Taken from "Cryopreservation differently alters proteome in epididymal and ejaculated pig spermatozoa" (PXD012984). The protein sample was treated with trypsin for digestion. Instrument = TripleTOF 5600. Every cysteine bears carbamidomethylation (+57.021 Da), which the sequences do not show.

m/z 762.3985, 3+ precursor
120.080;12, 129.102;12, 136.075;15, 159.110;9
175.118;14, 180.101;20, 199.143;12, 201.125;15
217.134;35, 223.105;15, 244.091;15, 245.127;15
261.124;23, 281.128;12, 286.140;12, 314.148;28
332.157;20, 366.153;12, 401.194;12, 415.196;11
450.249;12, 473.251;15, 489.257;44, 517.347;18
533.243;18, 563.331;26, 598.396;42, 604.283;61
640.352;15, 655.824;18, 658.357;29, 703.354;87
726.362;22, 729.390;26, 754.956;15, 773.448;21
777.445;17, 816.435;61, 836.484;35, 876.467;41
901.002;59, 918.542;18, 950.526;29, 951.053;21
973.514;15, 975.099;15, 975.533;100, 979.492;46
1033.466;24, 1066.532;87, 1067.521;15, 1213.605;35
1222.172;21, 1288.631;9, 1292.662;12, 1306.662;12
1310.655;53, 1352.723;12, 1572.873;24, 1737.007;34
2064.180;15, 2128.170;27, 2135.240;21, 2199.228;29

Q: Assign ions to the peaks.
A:
  175.12 y1
  489.26 y3
  604.28 y4
  703.35 y5
  816.44 y6
  979.49 y7
  1066.53 y8
  1213.61 y9
  1310.66 y10
  655.82 y10++
  658.36 b6
  729.39 b7
  876.47 b8
  975.53 b9
  1306.66 b12
  1292.66 y10-H2O
  640.35 b6-H2O
  726.36 b13-H2O++
  217.13 int. PF-CO
  244.09 int. DQ
  245.13 int. PF
  314.15 int. PFS-H2O
  332.16 int. PFS
  120.08 imm(F)
  136.08 imm(Y)

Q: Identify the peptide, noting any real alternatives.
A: MALDKVAFVPFSYLVDQWR
Certainty: confident, 99%
Also possible: none

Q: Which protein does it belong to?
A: Angiotensin-converting enzyme (ACE, F1RRW5), residues 1058 to 1076 (not unique: other genes encoding it, 7).

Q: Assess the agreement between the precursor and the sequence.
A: The expected m/z is 762.3978, making the error +1.0 ppm.